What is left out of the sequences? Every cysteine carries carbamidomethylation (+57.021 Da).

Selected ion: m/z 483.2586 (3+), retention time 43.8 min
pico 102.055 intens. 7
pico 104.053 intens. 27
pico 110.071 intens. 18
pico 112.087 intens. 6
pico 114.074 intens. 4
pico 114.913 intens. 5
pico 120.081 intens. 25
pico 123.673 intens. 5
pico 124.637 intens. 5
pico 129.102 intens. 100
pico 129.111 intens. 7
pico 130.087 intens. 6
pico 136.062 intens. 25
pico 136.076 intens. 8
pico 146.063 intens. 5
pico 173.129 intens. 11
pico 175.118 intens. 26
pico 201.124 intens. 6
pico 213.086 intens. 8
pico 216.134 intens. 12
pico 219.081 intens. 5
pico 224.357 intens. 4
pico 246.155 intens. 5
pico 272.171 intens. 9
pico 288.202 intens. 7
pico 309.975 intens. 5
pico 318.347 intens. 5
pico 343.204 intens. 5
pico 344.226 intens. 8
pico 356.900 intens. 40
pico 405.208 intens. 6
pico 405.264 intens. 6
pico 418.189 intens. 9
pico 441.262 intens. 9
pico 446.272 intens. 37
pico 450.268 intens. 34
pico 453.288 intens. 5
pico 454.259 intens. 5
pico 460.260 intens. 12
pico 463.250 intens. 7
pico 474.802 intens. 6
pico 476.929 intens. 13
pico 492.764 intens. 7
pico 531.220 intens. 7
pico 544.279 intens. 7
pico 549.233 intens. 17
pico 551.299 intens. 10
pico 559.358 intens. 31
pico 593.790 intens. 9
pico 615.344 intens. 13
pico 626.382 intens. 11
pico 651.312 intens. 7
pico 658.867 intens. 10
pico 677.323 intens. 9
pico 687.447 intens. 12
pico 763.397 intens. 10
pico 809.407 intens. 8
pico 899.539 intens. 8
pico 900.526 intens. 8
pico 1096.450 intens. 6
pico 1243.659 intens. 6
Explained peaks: y1 +R = 175.12 | y4 +ATV = 446.27 | y5 +L = 559.36 | y6 +K = 687.45 | y6(2+) = 344.23 | y8 +PD = 899.54 | y8(2+) = 450.27 | y10(2+) +SD = 551.30 | y11(2+) +K = 615.34 | y12(2+) +S = 658.87 | b2 +MS = 219.08 | b5 +KSD = 549.23 | y8-18(2+) = 441.26 | b5-18 = 531.22 | internal-SKSD = 418.19 | M immonium = 104.05 | R-17 immonium = 112.09
Leading candidate: MSKSDPDKLATVR (99%)
PTMs: none | Chemical formula: C60H106N18O21S | Precursor mass error: +2.7 ppm | Explained intensity: 35% | Measured neutral mass: 1446.754 Da | Order not fixed by the main ion series: S4-D5, P6-D7, A10-V12

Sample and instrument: The study's record names Homo sapiens and Mus musculus. Peptides were produced with trypsin as the protease. Acquisition instrument: Q Exactive.